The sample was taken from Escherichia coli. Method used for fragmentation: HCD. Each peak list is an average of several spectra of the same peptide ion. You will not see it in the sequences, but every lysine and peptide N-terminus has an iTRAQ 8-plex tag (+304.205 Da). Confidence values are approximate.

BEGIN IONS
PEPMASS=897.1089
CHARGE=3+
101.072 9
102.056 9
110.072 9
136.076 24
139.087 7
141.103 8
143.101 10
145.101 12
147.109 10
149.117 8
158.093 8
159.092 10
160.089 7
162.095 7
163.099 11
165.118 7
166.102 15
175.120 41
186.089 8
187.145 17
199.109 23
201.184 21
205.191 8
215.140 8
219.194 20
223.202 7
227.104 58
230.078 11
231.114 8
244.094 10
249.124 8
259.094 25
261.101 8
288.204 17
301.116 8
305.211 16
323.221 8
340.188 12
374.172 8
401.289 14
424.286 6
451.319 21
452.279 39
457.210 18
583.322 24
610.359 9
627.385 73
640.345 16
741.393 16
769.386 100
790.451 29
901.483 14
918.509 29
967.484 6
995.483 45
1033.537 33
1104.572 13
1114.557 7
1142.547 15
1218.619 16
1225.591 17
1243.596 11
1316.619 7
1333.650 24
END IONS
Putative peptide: FMGEPEFTIDNADQYPEILR 0.99
Chemical formula: C114[13C]7H181N28[15N]O38S
Monoisotopic mass: 2688.3048 Da
Share of listed intensity explained: 77%
Taxon: Escherichia coli
Fragment assignments: y1 +R at 175.12 | y2 +L at 288.20 | y3 +I at 401.29 | y5 +PE at 627.39 | y6 +Y at 790.45 | y7 +Q at 918.51 | y8 +D at 1033.54 | y9 +A at 1104.57 | y10 +N at 1218.62 | y11 +D at 1333.65 | b1 +F at 452.28 | b2 +M at 583.32 | b3 +G at 640.35 | b4 +E at 769.39 | b6 +PE at 995.48 | b7 +F at 1142.55 | b8 +T at 1243.60 | y1-NH3 at 158.09 | y5-NH3 at 610.36 | y7-NH3 at 901.48 | y11-NH3 at 1316.62 | b8-H2O at 1225.59 | a1 at 424.29 | a4 at 741.39 | a6 at 967.48 | a7 at 1114.56 | int. NA at 186.09 | int. TI-CO at 187.15 | int. EP-CO at 199.11 | int. TI at 215.14 | int. EP at 227.10 | int. DN at 230.08 | int. FT-H2O at 231.11 | int. DQ at 244.09 | int. FT at 249.12 | int. DNA at 301.12 | int. PEI at 340.19 | int. PEF at 374.17 | Imm-Q at 101.07 | Imm-E at 102.06 | Imm-Y at 136.08 | whole tag at 305.21